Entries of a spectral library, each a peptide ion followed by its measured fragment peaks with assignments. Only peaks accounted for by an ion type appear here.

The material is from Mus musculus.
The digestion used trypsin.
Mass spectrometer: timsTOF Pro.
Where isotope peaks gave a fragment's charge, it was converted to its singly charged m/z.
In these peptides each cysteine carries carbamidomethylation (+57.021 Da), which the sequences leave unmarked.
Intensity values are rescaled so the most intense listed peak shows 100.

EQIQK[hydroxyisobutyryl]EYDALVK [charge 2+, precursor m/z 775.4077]
(258.111; 1.5) [b2] (353.181; 1.4) [b3-H2O] (359.266; 1.4) [y3] (371.192; 1.4) [b3] (430.303; 1.2) [y4]
(545.330; 9.0) [y5] (581.308; 1.1) [y9-H2O(2+)] (695.371; 6.7) [b5-H2O] (708.391; 8.5) [y6] (713.383; 1.6) [b5]
(824.414; 7.0) [b6-H2O] (837.435; 16.8) [y7] (842.430; 1.4) [b6] (987.476; 1.6) [b7-H2O] (1051.564; 13.5) [y8]
(1179.629; 12.2) [y9] (1292.705; 9.9) [y10] (1549.806; 100.0) [precursor]
Confidence in the match: 0.90

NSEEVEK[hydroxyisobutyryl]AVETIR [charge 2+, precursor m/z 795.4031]
(518.293; 23.1) [y4] (559.230; 21.7) [b5] (617.364; 11.3) [y5] (630.341; 5.6) [y10(2+)] (688.399; 13.8) [y6]
(885.399; 9.2) [b7-NH3] (902.525; 7.4) [y7] (1031.572; 32.4) [y8] (1130.647; 12.3) [y9] (1589.795; 100.0) [precursor]
Confidence in the match: 0.90